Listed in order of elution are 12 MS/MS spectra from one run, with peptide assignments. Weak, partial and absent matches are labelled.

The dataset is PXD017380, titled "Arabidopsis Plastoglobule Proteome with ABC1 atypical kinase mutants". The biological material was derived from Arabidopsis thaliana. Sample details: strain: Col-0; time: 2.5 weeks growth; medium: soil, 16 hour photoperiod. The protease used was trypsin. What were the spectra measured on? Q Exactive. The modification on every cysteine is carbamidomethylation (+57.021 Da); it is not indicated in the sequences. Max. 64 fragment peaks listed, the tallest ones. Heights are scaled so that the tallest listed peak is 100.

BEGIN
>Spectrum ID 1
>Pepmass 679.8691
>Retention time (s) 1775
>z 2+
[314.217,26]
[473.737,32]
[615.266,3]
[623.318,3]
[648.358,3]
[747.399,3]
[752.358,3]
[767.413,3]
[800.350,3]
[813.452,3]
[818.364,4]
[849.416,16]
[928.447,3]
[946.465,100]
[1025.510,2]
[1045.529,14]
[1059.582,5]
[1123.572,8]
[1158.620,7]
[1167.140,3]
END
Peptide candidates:
#1 TVIVPPEAGYGQK (secure)
Labelled peaks: 946.465 is y(9)+; 473.737 is y(9)++; 849.416 is y(8)+; 1045.529 is y(10)+; 1158.620 is y(11)+; 752.358 is y(7)+; 623.318 is y(6)+; 928.447 is y(9)-H2O+

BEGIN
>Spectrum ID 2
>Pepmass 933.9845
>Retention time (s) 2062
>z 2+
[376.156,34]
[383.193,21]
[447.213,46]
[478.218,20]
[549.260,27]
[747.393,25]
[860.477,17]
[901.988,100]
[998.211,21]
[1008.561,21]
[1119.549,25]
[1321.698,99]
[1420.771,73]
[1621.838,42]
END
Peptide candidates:
#1 M(+15.99)VEAVADKFIVVADDTK (probable)
Labelled peaks: 901.988 is prec-CH4SO++; 1321.698 is y(12)+; 1420.771 is y(13)+; 376.156 is b(3)+; 549.260 is y(5)+; 747.393 is y(7)+; 383.193 is b(4)-CH4SO+; 478.218 is y(4)+; 860.477 is y(8)+

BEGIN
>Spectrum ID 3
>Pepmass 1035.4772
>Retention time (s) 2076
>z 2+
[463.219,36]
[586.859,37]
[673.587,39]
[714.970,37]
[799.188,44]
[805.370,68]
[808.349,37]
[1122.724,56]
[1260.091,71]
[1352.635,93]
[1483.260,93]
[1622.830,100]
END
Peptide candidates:
#1 QM(+15.99)AEEITSM(+15.99)LVADGVSNDK (uncertain)
Labelled peaks: 1352.635 is y(13)+; 805.370 is y(8)+; 463.219 is y(4)+

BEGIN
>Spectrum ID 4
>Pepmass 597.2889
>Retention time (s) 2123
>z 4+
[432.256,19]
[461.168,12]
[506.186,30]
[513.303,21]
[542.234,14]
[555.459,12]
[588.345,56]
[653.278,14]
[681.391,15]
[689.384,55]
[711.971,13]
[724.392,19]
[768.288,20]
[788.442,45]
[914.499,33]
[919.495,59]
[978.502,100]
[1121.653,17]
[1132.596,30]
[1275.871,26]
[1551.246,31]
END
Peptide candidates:
#1 FEDNFDATSNLNVMVTPTDKK (probable)
Labelled peaks: 919.495 is y(8)+; 588.345 is y(5)+; 689.384 is y(6)+; 788.442 is y(7)+; 1132.596 is y(10)+; 506.186 is b(4)+; 768.288 is b(6)+

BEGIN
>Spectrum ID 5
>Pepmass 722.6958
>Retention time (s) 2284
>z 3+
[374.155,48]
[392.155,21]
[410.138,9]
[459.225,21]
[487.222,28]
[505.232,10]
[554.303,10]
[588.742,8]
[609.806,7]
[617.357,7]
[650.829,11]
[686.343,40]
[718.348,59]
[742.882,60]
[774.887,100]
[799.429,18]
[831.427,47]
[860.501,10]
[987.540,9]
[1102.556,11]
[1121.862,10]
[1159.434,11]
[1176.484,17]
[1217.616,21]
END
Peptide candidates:
#1 EFDLILAM(+15.99)DDQNKEDILK (probable)
Labelled peaks: 774.887 is y(13)++; 718.348 is y(12)++; 831.427 is y(14)++; 686.343 is y(12)-CH4SO++; 487.222 is b(4)-H2O+; 392.155 is b(3)+; 1217.616 is y(10)+; 799.429 is y(14)-CH4SO++; 1102.556 is y(9)+; 505.232 is b(4)+; 987.540 is y(8)+; 617.357 is y(5)+

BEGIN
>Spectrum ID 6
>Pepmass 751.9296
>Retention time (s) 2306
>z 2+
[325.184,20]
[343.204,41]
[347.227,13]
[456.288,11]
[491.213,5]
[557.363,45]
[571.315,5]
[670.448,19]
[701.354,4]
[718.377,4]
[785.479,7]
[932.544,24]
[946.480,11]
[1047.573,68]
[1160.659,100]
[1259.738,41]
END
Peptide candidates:
#1 DKVIDFDLPITVK (secure)
Labelled peaks: 1160.659 is y(10)+; 1047.573 is y(9)+; 557.363 is y(5)+; 1259.738 is y(11)+; 343.204 is b(3)+; 932.544 is y(8)+; 325.184 is b(3)-H2O+; 670.448 is y(6)+; 347.227 is y(3)+; 456.288 is b(4)+; 946.480 is b(8)+; 785.479 is y(7)+; 571.315 is b(5)+; 491.213 is int(IDFD); 718.377 is b(6)+; 701.354 is b(6)-NH3+

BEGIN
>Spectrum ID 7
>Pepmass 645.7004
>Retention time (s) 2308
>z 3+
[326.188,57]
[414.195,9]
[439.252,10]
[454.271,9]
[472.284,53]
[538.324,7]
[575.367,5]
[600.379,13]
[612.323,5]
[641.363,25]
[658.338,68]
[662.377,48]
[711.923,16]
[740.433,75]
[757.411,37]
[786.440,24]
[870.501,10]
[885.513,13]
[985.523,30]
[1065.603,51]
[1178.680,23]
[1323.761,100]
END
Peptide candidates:
#1 KVNGIEVPLDLVGEPLDK (probable)
Labelled peaks: 740.433 is b(7)+; 658.338 is y(6)+; 472.284 is y(4)+; 1065.603 is b(10)+; 757.411 is y(7)+; 985.523 is y(9)+; 641.363 is b(6)+; 1178.680 is b(11)+; 870.501 is y(8)+; 454.271 is y(4)-H2O+; 538.324 is int(PLDLV)

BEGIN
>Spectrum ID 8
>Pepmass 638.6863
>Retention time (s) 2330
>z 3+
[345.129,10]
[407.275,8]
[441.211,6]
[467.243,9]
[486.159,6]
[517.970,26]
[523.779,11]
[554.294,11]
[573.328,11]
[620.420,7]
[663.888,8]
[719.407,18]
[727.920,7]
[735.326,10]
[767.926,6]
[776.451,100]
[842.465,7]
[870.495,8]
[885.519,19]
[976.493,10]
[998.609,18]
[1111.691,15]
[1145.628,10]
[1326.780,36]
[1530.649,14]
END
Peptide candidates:
#1 SSSTPQSQIIEHIVLFK (probable)
Labelled peaks: 776.451 is y(13)++; 1326.780 is y(11)+; 885.519 is y(7)+; 998.609 is y(8)+; 719.407 is y(12)-NH3++; 1111.691 is y(9)+; 554.294 is int(PQSQI); 663.888 is y(11)++; 870.495 is y(15)++; 727.920 is y(12)++; 441.211 is int(PQSQ); 767.926 is y(13)-NH3++

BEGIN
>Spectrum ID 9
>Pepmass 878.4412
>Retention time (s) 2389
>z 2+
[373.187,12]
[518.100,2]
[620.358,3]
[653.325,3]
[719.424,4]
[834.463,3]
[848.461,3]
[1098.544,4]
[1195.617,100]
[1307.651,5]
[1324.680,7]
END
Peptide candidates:
#1 STPFQPYSEVFGLQR (favoured)
#2 STPFQPYSEVFGIQR (outside chance)
Leucine and isoleucine cannot be told apart here.
Labelled peaks (best match): 1195.617 is y(10)+; 373.187 is int(PFQ); 719.424 is y(6)+; 1098.544 is y(9)+; 620.358 is y(5)+; 653.325 is y(11)-H2O++; 848.461 is y(7)+

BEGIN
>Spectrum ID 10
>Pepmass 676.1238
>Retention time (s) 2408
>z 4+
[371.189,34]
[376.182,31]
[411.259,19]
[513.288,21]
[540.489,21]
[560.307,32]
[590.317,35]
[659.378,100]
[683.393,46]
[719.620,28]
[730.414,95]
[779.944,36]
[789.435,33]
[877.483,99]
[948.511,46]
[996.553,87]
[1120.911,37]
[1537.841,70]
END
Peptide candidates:
#1 AVEAIKPGMVLGLGTGSTAAFAVDQIGK (probable)
Labelled peaks: 659.378 is y(6)+; 877.483 is y(8)+; 730.414 is y(7)+; 996.553 is b(10)+; 948.511 is y(9)+; 371.189 is b(4)+; 560.307 is y(5)+

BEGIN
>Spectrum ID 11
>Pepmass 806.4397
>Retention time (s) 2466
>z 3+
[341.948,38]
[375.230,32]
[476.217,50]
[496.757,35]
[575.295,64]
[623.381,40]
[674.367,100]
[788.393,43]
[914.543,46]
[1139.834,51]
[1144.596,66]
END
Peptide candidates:
#1 (-17.03)-QNLHVVKPSTSVDDALELLVEK (probable)
Labelled peaks: 674.367 is b(6)+; 1144.596 is y(10)+; 575.295 is b(5)+; 476.217 is b(4)+; 914.543 is y(8)+; 375.230 is y(3)+

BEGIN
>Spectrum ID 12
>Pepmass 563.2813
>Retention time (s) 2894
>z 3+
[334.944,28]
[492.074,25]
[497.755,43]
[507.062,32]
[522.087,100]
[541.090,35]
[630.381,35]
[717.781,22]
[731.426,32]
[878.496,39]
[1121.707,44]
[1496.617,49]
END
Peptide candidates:
#1 DDDFFGIFTIEQIK (uncertain)
Labelled peaks: 878.496 is y(7)+; 630.381 is y(5)+; 731.426 is y(6)+